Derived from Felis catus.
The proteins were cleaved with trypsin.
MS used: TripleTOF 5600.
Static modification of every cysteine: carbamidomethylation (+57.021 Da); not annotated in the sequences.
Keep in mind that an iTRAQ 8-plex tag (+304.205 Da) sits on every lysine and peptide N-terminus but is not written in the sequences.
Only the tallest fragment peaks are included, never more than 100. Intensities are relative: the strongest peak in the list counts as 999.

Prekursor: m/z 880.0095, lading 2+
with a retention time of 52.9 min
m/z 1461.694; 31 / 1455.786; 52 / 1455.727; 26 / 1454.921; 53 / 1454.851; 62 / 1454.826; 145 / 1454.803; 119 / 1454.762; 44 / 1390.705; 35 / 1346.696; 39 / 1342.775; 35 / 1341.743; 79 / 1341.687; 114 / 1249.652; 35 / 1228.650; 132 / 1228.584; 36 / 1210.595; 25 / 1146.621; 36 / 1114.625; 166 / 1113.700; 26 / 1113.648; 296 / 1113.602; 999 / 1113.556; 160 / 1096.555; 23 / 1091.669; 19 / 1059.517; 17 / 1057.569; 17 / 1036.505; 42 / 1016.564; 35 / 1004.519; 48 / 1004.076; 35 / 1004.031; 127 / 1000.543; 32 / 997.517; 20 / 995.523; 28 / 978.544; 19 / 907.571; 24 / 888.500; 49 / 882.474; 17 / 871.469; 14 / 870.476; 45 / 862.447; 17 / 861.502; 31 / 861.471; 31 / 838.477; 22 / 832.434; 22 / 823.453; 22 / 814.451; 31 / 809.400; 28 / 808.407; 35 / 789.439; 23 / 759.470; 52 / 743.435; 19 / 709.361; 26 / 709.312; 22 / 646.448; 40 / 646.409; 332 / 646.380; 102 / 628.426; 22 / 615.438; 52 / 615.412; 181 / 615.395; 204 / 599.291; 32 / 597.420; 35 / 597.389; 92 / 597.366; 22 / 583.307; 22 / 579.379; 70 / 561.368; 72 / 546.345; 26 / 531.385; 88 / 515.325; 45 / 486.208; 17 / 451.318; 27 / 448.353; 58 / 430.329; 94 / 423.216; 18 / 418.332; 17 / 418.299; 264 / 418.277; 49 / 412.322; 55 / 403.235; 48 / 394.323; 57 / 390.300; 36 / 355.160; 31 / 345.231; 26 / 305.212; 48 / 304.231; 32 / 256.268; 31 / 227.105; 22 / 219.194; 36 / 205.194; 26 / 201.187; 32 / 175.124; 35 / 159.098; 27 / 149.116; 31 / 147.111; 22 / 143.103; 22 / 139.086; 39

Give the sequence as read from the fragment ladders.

Precursor record: m/z 880.0095 | charge 2+ | neutral mass 1758.004 Da.

y series (read from the C-terminus; start 19.018, water plus a proton):
y ion 345.231: +326.213 = an unresolved gap
y ion 515.325: +170.094 = a gap consistent with A + V, or G + L/I
y ion 628.426: +113.101 = L/I
y ion 759.470: +131.044 = M
y ion 888.500: +129.030 = E
y ion 1016.564: +128.064 = Q
y ion 1113.602: +97.038 = P
Difference between MH+ and the last y ion: 645.41 = an unresolved gap

From the N-terminus, the b series, with one proton (1.007) as its origin:
b1 418.299: +417.292 = L/I with the terminal +304.21
b2 531.385: +113.086 = L/I
b3 646.409: +115.024 = D
b ion 1000.543: +354.134 = an unresolved gap

Putting the steps together: LLDPQEML[170.094 Da][326.213 Da]. This is not a full sequence. L is written for L/I.

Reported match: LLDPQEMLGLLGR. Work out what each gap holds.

The gap of 170.094 is GL, calculated 170.106.
The gap of 326.213 is LGR, calculated 326.207.
Its calculated mass is 1758.002 Da, and the precursor gives 1758.004.

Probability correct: 99%
Ion assignments:
- y3, 345.231
- y5, 515.325
- y6, 628.426
- y7, 759.470
- y8, 888.500
- y9, 1016.564
- y10, 1113.602
- y11, 1228.650
- y12, 1341.743
- b1, 418.299
- b2, 531.385
- b3, 646.409
- b6, 1000.543
- y8-H2O, 870.476
- y8-NH3, 871.469
- a1, 390.300
- int(PQEM), 486.208
- int(PQEML), 599.291